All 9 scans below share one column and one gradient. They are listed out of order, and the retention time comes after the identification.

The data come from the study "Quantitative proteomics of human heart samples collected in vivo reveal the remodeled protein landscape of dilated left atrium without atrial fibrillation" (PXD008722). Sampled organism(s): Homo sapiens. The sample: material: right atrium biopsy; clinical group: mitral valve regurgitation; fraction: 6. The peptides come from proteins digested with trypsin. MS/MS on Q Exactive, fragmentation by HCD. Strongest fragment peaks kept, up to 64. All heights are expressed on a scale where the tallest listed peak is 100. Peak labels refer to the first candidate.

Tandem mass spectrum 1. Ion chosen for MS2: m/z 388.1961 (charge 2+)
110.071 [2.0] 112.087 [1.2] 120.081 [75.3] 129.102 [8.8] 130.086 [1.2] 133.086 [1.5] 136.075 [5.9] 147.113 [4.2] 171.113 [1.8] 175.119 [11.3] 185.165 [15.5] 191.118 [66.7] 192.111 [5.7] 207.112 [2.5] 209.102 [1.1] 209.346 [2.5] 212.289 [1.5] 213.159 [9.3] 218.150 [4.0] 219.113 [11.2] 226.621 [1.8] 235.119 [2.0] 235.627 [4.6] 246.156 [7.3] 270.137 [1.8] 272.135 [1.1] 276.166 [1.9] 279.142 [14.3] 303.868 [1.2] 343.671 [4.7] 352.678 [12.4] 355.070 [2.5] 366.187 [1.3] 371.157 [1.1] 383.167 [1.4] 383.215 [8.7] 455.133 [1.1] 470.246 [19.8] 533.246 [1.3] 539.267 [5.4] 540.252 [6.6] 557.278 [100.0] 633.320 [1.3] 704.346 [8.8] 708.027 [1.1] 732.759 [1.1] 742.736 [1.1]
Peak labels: 110.07 immonium H, 112.09 immonium R-NH3, 120.08 immonium F, 175.12 y1, 191.12 a2, 209.10 int. HA, 219.11 b2, 226.62 y4-H2O 2+, 235.63 y4 2+, 246.16 y2, 270.14 y5-H2O 2+, 279.14 y5 2+, 343.67 y6-H2O 2+, 352.68 y6 2+, 366.19 y3-NH3, 383.17 int. SSHA, 383.22 y3, 470.25 y4, 539.27 y5-H2O, 540.25 y5-NH3, 557.28 y5, 704.35 y6
Possible sequences:
1. AFSSHAR, near certain, 99%
Recorded at 3.2 min

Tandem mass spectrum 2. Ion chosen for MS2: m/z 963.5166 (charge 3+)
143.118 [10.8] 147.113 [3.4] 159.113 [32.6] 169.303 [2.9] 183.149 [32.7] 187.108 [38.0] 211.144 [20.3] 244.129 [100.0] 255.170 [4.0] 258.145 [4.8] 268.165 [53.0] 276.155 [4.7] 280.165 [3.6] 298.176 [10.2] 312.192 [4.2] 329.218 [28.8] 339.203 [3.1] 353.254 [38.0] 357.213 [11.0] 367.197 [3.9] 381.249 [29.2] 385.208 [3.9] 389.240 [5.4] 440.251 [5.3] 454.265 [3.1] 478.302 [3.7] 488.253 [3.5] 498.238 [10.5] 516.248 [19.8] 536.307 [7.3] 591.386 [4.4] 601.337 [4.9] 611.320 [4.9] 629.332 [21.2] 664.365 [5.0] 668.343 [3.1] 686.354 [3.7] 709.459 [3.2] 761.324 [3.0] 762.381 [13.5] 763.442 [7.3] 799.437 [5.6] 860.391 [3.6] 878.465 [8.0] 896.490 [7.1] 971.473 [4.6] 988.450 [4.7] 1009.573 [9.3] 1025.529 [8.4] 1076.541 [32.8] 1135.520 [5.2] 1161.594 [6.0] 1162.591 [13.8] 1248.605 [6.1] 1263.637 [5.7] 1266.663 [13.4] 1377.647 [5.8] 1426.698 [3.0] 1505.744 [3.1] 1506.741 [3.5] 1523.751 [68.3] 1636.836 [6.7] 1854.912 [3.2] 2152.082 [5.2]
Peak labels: 147.11 y1, 159.11 a2, 183.15 int. LP-CO, 187.11 b2, 211.14 int. LP, 244.13 b3, 258.15 y2-H2O, 268.17 int. GLP, 276.16 y2, 280.17 int. PLS-H2O, 298.18 int. PLS, 329.22 a4, 339.20 b4-H2O, 357.21 b4, 381.25 int. GLPI, 385.21 int. PLSS, 389.24 y3, 454.27 b5, 478.30 int. PIGLP, 516.25 int. PLSSM, 536.31 y4, 591.39 int. PIGLPL, 629.33 int. PLSSMI, 664.37 y5, 761.32 int. PYTHFD, 762.38 y12 2+, 878.47 y7, 971.47 y16 2+, 1025.53 y8, 1076.54 y18 2+, 1161.59 y20 2+, 1162.59 y9, 1263.64 y10, 1266.66 y22 2+, 1426.70 y11, 1505.74 y12-H2O, 1506.74 y12-H2O iso1, 1523.75 y12, 1636.84 y13, 1854.91 y15, 2152.08 y18
Possible sequences:
1. SVGLPIGLPLSSMIPYTHFDVQFLEK, near certain, 99%
Recorded at 57.7 min

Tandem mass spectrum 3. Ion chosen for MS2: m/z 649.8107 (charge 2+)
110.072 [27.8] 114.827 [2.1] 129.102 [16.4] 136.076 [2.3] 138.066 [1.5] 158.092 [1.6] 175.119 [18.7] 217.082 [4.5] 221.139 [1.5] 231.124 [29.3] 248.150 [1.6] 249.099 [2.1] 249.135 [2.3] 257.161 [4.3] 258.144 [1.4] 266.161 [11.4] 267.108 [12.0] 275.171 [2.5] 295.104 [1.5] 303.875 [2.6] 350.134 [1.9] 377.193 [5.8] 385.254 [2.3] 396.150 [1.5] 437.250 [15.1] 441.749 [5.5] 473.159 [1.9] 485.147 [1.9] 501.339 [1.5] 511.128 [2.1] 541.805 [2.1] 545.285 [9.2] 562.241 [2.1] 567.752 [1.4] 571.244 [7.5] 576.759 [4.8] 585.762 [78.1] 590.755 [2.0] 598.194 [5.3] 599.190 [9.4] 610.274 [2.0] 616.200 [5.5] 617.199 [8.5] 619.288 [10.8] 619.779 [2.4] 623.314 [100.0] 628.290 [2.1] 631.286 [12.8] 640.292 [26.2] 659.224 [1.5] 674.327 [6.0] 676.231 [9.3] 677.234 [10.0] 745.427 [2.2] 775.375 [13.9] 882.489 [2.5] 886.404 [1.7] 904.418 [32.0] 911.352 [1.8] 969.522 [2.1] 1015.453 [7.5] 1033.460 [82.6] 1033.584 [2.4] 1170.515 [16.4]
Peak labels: 110.07 immonium H, 158.09 y1-NH3, 175.12 y1, 248.15 b2-H2O, 249.10 int. HE-H2O, 249.14 b2-NH3, 266.16 b2, 267.11 int. HE, 377.19 b3-H2O, 385.25 y3, 396.15 int. HEE, 545.29 y4, 576.76 y9-H2O 2+, 585.76 y9 2+, 674.33 y5, 775.38 y6, 886.40 y7-H2O, 904.42 y7, 1015.45 y8-H2O, 1033.46 y8, 1170.52 y9
Possible sequences:
1. KHEETEC(cam)PLR, near certain, 99%
Recorded at 7.6 min

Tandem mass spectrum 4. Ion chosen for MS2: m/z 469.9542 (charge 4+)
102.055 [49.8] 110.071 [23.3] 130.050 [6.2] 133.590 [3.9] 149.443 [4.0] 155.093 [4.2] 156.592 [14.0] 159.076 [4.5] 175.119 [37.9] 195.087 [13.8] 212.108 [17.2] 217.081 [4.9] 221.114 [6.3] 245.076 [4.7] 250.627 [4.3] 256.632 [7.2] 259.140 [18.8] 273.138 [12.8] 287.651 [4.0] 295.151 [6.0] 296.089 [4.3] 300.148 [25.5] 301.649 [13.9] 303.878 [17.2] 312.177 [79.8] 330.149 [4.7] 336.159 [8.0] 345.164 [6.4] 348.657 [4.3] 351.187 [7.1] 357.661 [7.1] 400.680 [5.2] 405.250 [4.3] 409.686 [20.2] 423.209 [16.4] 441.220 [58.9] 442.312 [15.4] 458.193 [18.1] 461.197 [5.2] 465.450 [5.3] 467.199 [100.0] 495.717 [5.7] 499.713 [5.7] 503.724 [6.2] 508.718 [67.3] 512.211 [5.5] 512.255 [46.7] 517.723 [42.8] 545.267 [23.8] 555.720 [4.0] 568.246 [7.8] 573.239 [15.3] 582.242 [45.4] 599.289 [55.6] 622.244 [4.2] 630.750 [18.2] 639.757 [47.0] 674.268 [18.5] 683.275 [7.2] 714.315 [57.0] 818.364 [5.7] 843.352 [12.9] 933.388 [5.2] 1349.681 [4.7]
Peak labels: 102.06 immonium E, 110.07 immonium H, 156.59 y2 2+, 159.08 int. SA, 175.12 y1, 195.09 b2, 212.11 y3-H2O 2+, 217.08 int. SE, 221.11 y3 2+, 245.08 int. ED, 256.63 y4 2+, 273.14 b5 2+, 295.15 y2-NH3, 300.15 y5 2+, 301.65 b6 2+, 312.18 y2, 336.16 b7-H2O 2+, 345.16 b7 2+, 348.66 y6-H2O 2+, 351.19 b3, 357.66 y6 2+, 400.68 b8-H2O 2+, 409.69 b8 2+, 423.21 y3-H2O, 441.22 y3, 458.19 b9-H2O 2+, 465.45 parent-H2O 4+, 467.20 b9 2+, 508.72 b10-H2O 2+, 512.26 y4, 517.72 b10 2+, 545.27 b5, 573.24 b11-H2O 2+, 582.24 b11 2+, 599.29 y5, 630.75 b12-H2O 2+, 639.76 b12 2+, 674.27 b13-H2O 2+, 683.28 b13 2+, 714.32 y6, 818.36 b8, 843.35 y7, 933.39 b9
Possible sequences:
1. GHRGHGSEDTEDSAEHR, near certain, 99%
Recorded at 1.2 min

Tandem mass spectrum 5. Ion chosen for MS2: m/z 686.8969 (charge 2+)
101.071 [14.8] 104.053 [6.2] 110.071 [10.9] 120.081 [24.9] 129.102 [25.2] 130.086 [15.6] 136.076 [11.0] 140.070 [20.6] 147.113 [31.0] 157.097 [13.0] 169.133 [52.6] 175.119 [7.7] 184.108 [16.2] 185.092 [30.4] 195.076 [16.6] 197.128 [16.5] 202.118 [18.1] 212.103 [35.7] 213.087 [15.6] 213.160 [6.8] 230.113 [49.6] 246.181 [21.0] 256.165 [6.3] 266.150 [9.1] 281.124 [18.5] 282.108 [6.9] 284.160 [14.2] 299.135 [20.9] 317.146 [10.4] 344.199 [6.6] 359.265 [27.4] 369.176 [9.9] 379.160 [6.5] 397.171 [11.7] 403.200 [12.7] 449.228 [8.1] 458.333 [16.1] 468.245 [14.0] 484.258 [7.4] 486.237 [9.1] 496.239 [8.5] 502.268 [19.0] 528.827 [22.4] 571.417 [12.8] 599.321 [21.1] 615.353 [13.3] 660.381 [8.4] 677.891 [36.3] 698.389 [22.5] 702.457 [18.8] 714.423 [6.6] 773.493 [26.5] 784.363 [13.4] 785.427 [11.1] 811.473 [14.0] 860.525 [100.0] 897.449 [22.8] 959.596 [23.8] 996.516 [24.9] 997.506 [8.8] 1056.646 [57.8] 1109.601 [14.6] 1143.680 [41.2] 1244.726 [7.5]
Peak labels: 101.07 a1, 104.05 immonium M, 129.10 y1-H2O, 130.09 y1-NH3, 147.11 y1, 157.10 int. SP-CO, 169.13 int. PV-CO, 185.09 int. SP, 197.13 int. PV, 202.12 a2, 212.10 b2-H2O, 213.09 b2-NH3, 213.16 int. LV, 230.11 b2, 246.18 y2, 266.15 int. SPV-H2O, 284.16 int. SPV, 299.14 b3-H2O, 317.15 b3, 344.20 int. MLV, 359.27 y3, 397.17 b4-NH3, 403.20 int. SAML, 458.33 y4, 486.24 int. PVSAM, 496.24 b5-NH3, 528.83 y10 2+, 571.42 y5, 599.32 int. PVSAML, 677.89 parent-H2O 2+, 702.46 y6, 773.49 y7, 784.36 b8-H2O, 860.53 y8, 897.45 b9-H2O, 959.60 y9, 996.52 b10-H2O, 997.51 b10-NH3, 1056.65 y10, 1109.60 b11-H2O, 1143.68 y11, 1244.73 y12
Possible sequences:
1. QTSPVSAMLVLVK, near certain, 99%
Recorded at 53.3 min

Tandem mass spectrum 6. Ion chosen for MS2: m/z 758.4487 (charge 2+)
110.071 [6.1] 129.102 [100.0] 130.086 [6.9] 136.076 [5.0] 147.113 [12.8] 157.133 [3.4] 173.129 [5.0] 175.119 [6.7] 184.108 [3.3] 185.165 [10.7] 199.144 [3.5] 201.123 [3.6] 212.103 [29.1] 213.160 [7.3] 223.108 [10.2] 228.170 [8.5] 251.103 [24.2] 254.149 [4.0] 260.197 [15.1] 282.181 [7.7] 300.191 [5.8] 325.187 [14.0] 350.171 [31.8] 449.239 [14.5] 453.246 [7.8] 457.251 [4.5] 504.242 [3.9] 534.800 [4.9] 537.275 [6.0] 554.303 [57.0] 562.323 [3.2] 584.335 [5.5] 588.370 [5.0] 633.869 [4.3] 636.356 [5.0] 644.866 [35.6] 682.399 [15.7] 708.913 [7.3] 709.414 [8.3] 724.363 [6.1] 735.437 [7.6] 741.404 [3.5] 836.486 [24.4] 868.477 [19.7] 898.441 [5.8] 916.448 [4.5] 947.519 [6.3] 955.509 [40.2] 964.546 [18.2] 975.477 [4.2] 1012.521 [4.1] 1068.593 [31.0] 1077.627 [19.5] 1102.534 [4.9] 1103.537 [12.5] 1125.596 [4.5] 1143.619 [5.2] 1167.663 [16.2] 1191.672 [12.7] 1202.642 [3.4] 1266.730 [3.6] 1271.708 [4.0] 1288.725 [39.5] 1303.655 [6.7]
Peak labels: 129.10 y1-H2O, 130.09 y1-NH3, 147.11 y1, 228.17 b2, 260.20 y2, 325.19 int. PNL, 453.25 int. PNLQ, 588.37 y5, 636.36 y11-NH3 2+, 644.87 y11 2+, 708.91 y12 2+, 709.41 y12 2+ iso1, 735.44 y6, 836.49 y7, 947.52 y8-NH3, 964.55 y8, 1077.63 y9, 1125.60 b10-H2O, 1143.62 b10, 1191.67 y10, 1271.71 y11-NH3, 1288.73 y11
Possible sequences:
1. VKPNLQTFNTILK, near certain, 99%
Probably mixed in: SYVVLSWKPPGQR, charge 2, m/z 758.92; its peaks: 175.12 y1, 251.10 b2, 350.17 b3, 449.24 b4, 457.25 y4, 554.30 y5, 562.32 b5, 682.40 y6, 868.48 y7, 955.51 y8, 1068.59 y9, 1167.66 y10, 1266.73 y11
Recorded at 39.9 min

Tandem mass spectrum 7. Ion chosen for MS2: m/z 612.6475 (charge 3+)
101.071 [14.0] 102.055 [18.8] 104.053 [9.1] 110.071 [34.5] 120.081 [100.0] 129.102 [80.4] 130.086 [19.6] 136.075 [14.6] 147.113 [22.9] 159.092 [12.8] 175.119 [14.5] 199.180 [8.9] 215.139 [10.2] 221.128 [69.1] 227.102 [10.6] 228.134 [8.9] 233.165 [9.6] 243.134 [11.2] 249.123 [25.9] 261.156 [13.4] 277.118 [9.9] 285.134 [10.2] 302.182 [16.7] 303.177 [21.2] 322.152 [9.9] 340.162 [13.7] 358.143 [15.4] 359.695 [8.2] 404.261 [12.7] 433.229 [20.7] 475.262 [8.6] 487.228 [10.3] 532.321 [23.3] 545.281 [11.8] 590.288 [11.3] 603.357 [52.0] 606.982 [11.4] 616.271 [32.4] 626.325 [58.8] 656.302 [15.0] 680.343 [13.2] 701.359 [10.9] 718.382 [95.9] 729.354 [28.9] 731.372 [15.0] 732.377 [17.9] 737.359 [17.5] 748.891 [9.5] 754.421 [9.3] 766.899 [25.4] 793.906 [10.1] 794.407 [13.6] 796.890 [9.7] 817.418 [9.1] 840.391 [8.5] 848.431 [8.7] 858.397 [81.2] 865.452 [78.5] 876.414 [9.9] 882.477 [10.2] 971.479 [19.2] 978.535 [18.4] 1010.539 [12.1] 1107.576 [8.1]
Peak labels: 101.07 immonium Q, 102.06 immonium E, 110.07 immonium H, 120.08 immonium F, 129.10 y1-H2O, 130.09 y1-NH3, 147.11 y1, 215.14 int. EI-CO, 243.13 int. EI, 249.12 int. FE-CO, 277.12 int. FE, 285.13 int. HF, 302.18 y5 2+, 322.15 b3-H2O, 340.16 b3, 359.70 y6 2+, 404.26 y3, 433.23 y7 2+, 487.23 b4, 532.32 y4, 545.28 y9-H2O 2+, 603.36 y5, 616.27 b5, 701.36 y6-NH3, 718.38 y6, 729.35 b6, 748.89 y12 2+, 817.42 y13 2+, 840.39 b7-H2O, 848.43 y7-NH3, 858.40 b7, 865.45 y7, 971.48 b8, 978.54 y8, 1107.58 y9
Possible sequences:
1. TTHFEIEIFDAQTRK, near certain, 99%
Recorded at 38.3 min

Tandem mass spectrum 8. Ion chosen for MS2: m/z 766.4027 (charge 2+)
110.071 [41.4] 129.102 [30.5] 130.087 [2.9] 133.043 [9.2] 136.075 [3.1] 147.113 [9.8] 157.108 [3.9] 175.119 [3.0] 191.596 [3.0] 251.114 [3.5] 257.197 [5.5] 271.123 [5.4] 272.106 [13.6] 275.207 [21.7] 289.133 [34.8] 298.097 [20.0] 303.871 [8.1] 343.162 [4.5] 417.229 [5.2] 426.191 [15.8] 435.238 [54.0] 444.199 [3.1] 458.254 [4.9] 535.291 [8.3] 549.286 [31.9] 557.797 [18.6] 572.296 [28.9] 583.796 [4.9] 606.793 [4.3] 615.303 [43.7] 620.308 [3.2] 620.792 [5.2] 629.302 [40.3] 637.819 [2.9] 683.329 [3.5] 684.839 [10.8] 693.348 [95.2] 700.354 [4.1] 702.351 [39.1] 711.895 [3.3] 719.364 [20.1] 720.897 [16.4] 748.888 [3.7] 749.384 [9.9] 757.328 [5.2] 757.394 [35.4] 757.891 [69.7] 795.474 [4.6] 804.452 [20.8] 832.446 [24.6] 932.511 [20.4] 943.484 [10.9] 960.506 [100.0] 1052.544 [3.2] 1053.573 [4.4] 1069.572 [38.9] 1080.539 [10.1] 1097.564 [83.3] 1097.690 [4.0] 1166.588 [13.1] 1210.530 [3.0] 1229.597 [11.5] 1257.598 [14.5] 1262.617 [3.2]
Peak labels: 110.07 immonium H, 129.10 y1-H2O, 130.09 y1-NH3, 133.04 immonium C(cam), 147.11 y1, 257.20 y2-H2O, 275.21 y2, 289.13 int. C(cam)K, 298.10 int. HC(cam), 417.23 y3-H2O, 426.19 int. HC(cam)K, 435.24 y3, 458.25 b4, 549.29 b9 2+, 572.30 y4, 620.79 b10-NH3 2+, 629.30 b10 2+, 683.33 y5-NH3, 684.84 b11-NH3 2+, 693.35 b11 2+, 700.35 y5, 719.36 b6, 757.39 parent-H2O 2+, 757.89 parent-NH3 2+, 804.45 a7, 832.45 b7, 932.51 a8, 943.48 b8-NH3, 960.51 b8, 1069.57 a9, 1080.54 b9-NH3, 1097.56 b9, 1229.60 a10, 1257.60 b10, 1262.62 y10
Possible sequences:
1. RLGMFNIQHC(cam)KK, near certain, 99%
Recorded at 17.5 min

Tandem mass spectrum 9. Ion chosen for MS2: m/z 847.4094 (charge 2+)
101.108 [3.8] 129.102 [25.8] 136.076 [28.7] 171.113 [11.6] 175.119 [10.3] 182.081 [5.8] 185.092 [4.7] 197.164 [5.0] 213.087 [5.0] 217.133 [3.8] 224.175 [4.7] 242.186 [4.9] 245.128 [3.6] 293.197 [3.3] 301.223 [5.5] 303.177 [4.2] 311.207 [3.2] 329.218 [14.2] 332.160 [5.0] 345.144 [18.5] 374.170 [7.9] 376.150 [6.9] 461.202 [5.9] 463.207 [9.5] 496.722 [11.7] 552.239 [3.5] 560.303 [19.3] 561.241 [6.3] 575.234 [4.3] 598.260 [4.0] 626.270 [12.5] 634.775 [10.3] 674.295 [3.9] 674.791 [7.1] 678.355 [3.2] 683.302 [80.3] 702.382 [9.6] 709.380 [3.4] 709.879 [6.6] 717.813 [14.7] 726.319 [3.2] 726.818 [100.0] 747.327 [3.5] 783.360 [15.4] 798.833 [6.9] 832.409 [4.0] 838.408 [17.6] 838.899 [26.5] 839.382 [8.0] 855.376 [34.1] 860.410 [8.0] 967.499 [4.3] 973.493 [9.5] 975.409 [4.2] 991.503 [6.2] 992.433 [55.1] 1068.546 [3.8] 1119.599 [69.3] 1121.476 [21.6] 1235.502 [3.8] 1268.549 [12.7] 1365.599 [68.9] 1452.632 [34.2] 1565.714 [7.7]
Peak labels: 101.11 a1, 136.08 immonium Y, 175.12 y1, 185.09 int. SP, 217.13 int. PF-CO, 224.18 b2-H2O, 242.19 b2, 245.13 int. PF, 301.22 a3, 303.18 y2, 311.21 b3-H2O, 329.22 b3, 332.16 int. SPF, 374.17 int. PFE, 461.20 int. SPFE, 463.21 y3, 496.72 y7 2+, 552.24 y8-H2O 2+, 561.24 y8 2+, 626.27 y4, 634.78 y9 2+, 674.30 y10-H2O 2+, 674.79 y10-NH3 2+, 683.30 y10 2+, 702.38 b6, 717.81 y11-H2O 2+, 726.82 y11 2+, 783.36 y12 2+, 838.41 parent-H2O 2+, 838.90 parent-NH3 2+, 855.38 y6, 967.50 b8, 975.41 y7-NH3, 992.43 y7, 1068.55 b9, 1121.48 y8, 1268.55 y9, 1365.60 y10, 1452.63 y11, 1565.71 y12
Possible sequences:
1. KISPFEHQTYC(cam)QR, near certain, 99%
Recorded at 17.9 min